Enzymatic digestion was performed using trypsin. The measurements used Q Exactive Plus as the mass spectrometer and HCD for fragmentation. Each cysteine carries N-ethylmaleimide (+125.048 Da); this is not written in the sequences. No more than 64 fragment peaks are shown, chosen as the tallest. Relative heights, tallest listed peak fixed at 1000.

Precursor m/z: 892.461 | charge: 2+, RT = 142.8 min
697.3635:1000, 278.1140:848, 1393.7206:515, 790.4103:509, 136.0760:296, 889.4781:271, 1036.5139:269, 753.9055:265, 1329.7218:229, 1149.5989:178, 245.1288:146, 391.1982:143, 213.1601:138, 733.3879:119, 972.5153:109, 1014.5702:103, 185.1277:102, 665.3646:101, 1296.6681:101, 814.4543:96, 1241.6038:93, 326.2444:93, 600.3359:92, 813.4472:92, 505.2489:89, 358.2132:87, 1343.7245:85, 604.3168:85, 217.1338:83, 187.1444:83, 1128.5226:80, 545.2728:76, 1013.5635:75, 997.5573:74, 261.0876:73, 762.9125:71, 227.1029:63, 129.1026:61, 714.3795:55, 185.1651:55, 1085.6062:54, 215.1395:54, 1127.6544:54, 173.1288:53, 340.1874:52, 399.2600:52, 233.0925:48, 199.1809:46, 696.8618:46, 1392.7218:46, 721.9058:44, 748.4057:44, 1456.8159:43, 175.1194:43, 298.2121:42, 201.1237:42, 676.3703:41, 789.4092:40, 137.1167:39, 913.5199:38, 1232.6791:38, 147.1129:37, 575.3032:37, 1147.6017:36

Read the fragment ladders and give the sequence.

Precursor neutral mass is 1782.907 Da (m/z 892.461, charge state 2+).

y ions in order from the C-terminus, measured from water plus a proton (19.018):
y1 185.1277: +166.1099 = R(+10.01)
y2 298.2121: +113.0844 = L/I
y3 399.2600: +101.0479 = T
y? 676.3703: +277.1103 = a mass that would fit N + Y
y? 733.3879: +57.0176 = G
y? 790.4103: +57.0224 = G
y? 889.4781: +99.0678 = V
y? 1036.5139: +147.0358 = M(+15.99)
y? 1149.5989: +113.0850 = L/I
y? 1296.6681: +147.0692 = F
y? 1393.7206: +97.0525 = P
From the final y ion to the whole peptide (MH+): 390.19 = unidentified residues

b series, read from the N-terminus, beginning at a proton (1.007):
b2 278.1140: +277.1067 = a mass that would fit N + Y
b3 391.1982: +113.0842 = L/I
b? 748.4057: +357.2075 = unidentified residues

These steps get as far as [277.1067]LPFLM(ox)VGG[277.1103]TLR(+10), leaving the gaps open. L = Leu or Ile.

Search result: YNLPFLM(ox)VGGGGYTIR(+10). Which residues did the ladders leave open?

- YN: calculated 277.106, observed 277.1067
- GGY: calculated 277.106, observed 277.1103
The whole peptide comes to 1782.900 Da, against 1782.907 measured.

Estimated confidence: 0.99
Fragment assignments: 185.1277 (y1); 298.2121 (y2); 399.2600 (y3); 676.3703 (y6); 733.3879 (y7); 790.4103 (y8); 889.4781 (y9); 1036.5139 (y10); 1149.5989 (y11); 575.3032 (y11^2+); 1296.6681 (y12); 1393.7206 (y13); 697.3635 (y13^2+); 753.9055 (y14^2+); 278.1140 (b2); 391.1982 (b3); 748.4057 (b6); 972.5153 (y10-64); 1085.6062 (y11-64); 1329.7218 (y13-64); 665.3646 (y13-64^2+); 721.9058 (y14-64^2+); 261.0876 (b2-17); 187.1444 (int. TI-28); 215.1395 (int. TI); 217.1338 (int. PF-28); 245.1288 (int. PF); 358.2132 (int. LPF); 505.2489 (int. PFLM(ox)); 604.3168 (int. PFLM(ox)V); 136.0760 (Y immonium)